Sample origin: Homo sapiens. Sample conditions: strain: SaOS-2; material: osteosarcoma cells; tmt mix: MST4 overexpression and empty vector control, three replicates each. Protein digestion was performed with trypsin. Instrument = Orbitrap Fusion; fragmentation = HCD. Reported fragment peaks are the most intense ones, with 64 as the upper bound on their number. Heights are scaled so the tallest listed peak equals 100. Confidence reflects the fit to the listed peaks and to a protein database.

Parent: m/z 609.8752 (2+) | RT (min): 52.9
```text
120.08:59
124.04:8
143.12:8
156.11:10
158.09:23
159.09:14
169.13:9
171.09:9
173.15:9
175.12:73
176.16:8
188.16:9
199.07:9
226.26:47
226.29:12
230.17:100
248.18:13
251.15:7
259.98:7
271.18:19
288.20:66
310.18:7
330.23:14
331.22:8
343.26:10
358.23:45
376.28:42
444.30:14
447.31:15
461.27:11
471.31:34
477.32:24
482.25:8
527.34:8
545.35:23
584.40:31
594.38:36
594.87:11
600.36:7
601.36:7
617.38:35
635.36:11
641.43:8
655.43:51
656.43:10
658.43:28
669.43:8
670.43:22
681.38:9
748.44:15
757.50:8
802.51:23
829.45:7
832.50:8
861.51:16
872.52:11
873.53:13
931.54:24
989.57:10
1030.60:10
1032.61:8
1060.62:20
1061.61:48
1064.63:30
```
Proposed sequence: (tmt)-QILAFELR
Match probability: 99%
Mods: a TMT 6/10/11-plex tag on the N-terminus; Elemental formula: C54[13C]4H96N13[15N]O14; Calculated monoisotopic mass: 1217.7335 Da; Error: +1.9 ppm; Explained intensity: 47%; Protein match: Bridge-like lipid transfer protein family member 1 (BLTP1, Q2LD37)
Peak annotations: 230.17 (intact tag); 175.12 (y1); 288.20 (y2); 120.08 (immonium F); 655.43 (b4); 358.23 (b1); 471.31 (b2); 584.40 (b3); 931.54 (b6); 158.09 (y1-NH3); 802.51 (b5); 271.18 (y2-NH3); 861.51 (y7); 748.44 (y6); 330.23 (a1); 635.36 (y5); 601.36 (prec-NH3^2)